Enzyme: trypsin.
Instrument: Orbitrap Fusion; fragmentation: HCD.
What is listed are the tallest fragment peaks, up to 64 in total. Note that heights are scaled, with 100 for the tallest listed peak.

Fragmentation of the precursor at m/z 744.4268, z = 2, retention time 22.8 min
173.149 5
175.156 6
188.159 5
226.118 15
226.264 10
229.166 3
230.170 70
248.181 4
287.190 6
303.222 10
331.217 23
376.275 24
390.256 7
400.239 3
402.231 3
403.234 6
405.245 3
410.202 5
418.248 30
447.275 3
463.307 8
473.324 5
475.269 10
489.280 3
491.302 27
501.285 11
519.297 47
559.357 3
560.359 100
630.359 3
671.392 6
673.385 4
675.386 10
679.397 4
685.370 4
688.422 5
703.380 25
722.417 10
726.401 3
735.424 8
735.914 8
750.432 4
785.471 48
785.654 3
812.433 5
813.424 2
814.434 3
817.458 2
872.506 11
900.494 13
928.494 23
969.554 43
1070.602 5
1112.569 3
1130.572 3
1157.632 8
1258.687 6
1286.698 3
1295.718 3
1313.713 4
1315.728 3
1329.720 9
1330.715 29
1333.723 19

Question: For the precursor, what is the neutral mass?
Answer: The expression (m/z − 1.00728) × 2 evaluates to 1486.839 Da.

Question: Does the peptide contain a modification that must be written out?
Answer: Yes, it has a TMT 6/10/11-plex tag on the N-terminus and a TMT 6/10/11-plex tag on K10.

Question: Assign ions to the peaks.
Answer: y1 +K[TMT6plex] = 376.275; y2 +S = 463.307; y3 +P = 560.359; y4 +Q = 688.422; y5 +P = 785.471; y6 +S = 872.506; y7 +P = 969.554; y8 +T = 1070.602; y9 +S = 1157.632; b1 +[TMT6plex]-T = 331.217; b2 +S = 418.248; b3 +T = 519.297; b5 +PS = 703.380; b7 +PQ = 928.494; b9 +PS = 1112.569; y4-17 = 671.392; b2-18 = 400.239; b3-18 = 501.285; b5-18 = 685.370; a1 = 303.222; a2 = 390.256; a3 = 491.302; a5 = 675.386; a7 = 900.494; parent-18(2+) = 735.424; parent-17(2+) = 735.914; int. PQ = 226.118; int. PSPQ = 410.202; intact tag = 230.170

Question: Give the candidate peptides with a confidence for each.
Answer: [TMT6plex]-TSTPSPQPSK[TMT6plex]
Reliability: very strong, 99%
Alternatives: nothing close

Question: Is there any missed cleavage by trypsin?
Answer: Missed sites: 0.

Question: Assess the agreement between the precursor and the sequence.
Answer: Error -0.4 ppm vs. calculated m/z 744.4271.

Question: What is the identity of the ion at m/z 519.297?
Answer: The ion observed at m/z 519.297 is b3. It represents the first 3 residues (TST), charge 1+.